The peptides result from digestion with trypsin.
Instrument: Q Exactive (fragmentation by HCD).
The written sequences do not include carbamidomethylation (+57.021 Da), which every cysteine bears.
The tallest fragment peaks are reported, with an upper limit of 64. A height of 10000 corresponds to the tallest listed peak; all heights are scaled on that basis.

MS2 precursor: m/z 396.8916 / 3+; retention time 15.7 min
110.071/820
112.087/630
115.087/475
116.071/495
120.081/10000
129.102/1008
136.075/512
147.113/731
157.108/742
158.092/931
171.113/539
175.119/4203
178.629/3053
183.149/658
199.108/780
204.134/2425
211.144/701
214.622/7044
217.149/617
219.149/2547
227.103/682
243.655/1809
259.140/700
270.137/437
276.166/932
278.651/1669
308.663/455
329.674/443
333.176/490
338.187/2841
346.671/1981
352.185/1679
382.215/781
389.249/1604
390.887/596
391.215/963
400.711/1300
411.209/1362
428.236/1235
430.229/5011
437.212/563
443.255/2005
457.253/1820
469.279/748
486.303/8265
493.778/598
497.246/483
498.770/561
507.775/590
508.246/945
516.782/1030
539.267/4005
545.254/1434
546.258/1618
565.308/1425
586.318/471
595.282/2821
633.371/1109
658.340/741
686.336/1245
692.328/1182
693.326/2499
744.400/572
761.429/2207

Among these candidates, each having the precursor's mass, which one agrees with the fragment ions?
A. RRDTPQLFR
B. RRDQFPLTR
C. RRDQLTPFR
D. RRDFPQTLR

RRDQFPLTR, listed as B. Number of matched b and y ions: 7 for A, 16 for B, 9 for C and 9 for D.

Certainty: firm
Identified fragments: 112.087 -> Imm-R-17, 120.081 -> Imm-F, 157.108 -> b2(2+), 158.092 -> y1-17, 175.119 -> y1, 183.149 -> int(PL-28), 211.144 -> int(PL), 214.622 -> b3(2+), 243.655 -> y4(2+), 259.140 -> y2-17, 270.137 -> b4-17(2+), 276.166 -> y2, 278.651 -> b4(2+), 352.185 -> b5(2+), 389.249 -> y3, 390.887 -> precursor-18(3+), 391.215 -> precursor-17(3+), 400.711 -> b6(2+), 411.209 -> b3-17, 428.236 -> b3, 457.253 -> b7(2+), 469.279 -> y4-17, 486.303 -> y4, 498.770 -> b8-18(2+), 507.775 -> b8(2+), 516.782 -> y8(2+), 539.267 -> b4-17, 633.371 -> y5, 686.336 -> b5-17, 744.400 -> y6-17, 761.429 -> y6
Likely interfering peptide: VFDPEGK [z=2] - 147.113 -> y1, 204.134 -> y2, 333.176 -> y3, 430.229 -> y4, 545.254 -> y5, 692.328 -> y6